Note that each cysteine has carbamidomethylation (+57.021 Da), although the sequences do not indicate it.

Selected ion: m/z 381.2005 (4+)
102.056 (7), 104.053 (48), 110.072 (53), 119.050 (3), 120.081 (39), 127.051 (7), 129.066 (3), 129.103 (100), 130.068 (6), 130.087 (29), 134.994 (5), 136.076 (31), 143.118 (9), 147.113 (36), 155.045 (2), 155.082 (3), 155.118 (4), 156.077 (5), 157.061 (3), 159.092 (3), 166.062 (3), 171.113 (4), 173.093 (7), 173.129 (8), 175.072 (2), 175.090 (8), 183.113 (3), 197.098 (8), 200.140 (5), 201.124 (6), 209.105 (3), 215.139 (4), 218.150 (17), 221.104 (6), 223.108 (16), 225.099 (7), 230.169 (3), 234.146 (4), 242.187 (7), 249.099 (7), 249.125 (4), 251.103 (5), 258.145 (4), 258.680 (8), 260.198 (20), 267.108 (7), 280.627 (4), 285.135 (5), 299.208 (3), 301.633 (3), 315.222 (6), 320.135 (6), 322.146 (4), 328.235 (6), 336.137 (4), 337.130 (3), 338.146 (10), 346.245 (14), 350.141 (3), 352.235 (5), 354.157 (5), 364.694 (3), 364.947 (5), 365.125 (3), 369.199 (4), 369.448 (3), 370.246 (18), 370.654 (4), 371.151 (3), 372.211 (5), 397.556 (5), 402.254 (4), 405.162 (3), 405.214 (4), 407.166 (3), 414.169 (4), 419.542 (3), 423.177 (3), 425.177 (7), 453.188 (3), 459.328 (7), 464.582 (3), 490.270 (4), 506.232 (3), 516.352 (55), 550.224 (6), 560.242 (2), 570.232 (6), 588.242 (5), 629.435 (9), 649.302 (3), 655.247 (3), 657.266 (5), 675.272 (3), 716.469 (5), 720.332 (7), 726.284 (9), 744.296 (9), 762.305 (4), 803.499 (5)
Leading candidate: MAEHSYSSLGLKAK
Estimated confidence: secure, 99%
PTMs: none
Mass error: +4.7 ppm
Cleavages seen: 9 of 13
Observed mass: 1520.773 Da
Order taken from the database: M1-E3, H4-Y6
Fragment assignments: 102.056 E immonium, 104.053 M immonium, 110.072 H immonium, 129.103 y1-H2O, 130.087 y1-NH3, 136.076 Y immonium, 147.113 y1, 175.090 a2, 200.140 y2-H2O, 201.124 y2-NH3, 218.150 y2, 230.169 y4(2+), 258.145 internal-SLG, 258.680 y5(2+), 299.208 internal-GLK, 315.222 y6(2+), 320.135 internal-AEH-H2O, 328.235 y3-H2O, 338.146 internal-AEH, 346.245 y3, 370.246 internal-GLKA, 397.556 y11(3+), 402.254 y8(2+), 425.177 internal-AEHS, 459.328 y4, 516.352 y5, 629.435 y6, 716.469 y7, 803.499 y8

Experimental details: Sample source (organism): Homo sapiens. Sample details: method: Q Exactive, LC-MS/MS. The peptides result from digestion with trypsin. Fragmented by HCD.